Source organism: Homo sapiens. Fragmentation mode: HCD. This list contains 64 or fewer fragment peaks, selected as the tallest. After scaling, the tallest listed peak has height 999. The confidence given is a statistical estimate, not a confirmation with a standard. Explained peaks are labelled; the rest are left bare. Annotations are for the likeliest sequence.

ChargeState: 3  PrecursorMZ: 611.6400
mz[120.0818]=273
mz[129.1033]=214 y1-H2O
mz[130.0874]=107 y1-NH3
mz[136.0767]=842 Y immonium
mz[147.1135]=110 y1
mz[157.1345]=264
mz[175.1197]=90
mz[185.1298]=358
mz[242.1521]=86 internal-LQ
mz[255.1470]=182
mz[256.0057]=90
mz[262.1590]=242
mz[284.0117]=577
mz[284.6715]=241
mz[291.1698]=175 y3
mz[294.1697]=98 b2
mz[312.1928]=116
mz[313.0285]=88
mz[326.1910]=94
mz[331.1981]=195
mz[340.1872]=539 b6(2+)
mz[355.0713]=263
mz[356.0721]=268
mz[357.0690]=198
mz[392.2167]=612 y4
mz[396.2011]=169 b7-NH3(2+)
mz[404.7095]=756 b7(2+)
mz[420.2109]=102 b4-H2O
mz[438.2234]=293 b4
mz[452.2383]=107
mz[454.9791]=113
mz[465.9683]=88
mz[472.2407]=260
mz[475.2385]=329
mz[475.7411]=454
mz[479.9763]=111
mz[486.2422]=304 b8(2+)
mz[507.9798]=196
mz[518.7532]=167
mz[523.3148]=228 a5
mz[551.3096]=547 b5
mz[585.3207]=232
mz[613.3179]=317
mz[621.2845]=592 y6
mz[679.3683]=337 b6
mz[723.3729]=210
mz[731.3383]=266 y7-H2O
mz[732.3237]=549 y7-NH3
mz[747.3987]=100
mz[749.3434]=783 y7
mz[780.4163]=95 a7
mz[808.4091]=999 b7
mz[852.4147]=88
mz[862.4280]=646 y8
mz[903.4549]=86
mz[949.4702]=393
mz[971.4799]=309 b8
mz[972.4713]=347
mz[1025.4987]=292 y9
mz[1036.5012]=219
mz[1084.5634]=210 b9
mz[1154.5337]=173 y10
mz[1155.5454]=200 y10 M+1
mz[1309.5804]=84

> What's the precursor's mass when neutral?
Neutral mass: 1831.898 Da; formula: (m/z − 1.00728) × 3.

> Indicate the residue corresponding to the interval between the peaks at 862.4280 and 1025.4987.
They sit 163.0707 apart, and that matches tyrosine (Y) (residue mass 163.0633).

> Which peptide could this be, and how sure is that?
RHGSLQEYLQNDTGSK (very high)